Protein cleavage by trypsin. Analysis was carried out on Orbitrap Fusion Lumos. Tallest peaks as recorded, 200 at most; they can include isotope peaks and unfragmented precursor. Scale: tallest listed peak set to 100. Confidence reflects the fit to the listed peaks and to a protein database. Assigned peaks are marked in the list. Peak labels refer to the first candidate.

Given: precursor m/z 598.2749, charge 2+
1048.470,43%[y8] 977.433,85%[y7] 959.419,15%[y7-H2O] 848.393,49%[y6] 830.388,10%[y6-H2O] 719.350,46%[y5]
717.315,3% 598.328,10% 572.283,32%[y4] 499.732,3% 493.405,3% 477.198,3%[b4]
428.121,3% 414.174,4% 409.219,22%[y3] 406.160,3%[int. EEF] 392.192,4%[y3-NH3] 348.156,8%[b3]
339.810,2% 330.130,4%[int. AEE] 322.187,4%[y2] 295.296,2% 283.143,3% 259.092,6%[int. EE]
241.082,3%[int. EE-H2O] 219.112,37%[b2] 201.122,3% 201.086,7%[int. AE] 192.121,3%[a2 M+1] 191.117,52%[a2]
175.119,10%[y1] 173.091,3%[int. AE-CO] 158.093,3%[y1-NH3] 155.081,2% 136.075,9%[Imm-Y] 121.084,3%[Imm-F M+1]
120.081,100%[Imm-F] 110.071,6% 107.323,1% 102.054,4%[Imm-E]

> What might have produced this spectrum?
FAEEFYSFR - 0.99

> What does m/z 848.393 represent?
That's y6 at m/z 848.393, in other words the last 6 residues (EFYSFR), charge 1+.

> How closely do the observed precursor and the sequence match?
m/z (calc) = 598.2746; error = +0.6 ppm.

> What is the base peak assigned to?
The ion Imm-F gives the peak at m/z 120.081; it corresponds to the immonium ion of phenylalanine.

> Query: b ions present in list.
b2, b3 and b4.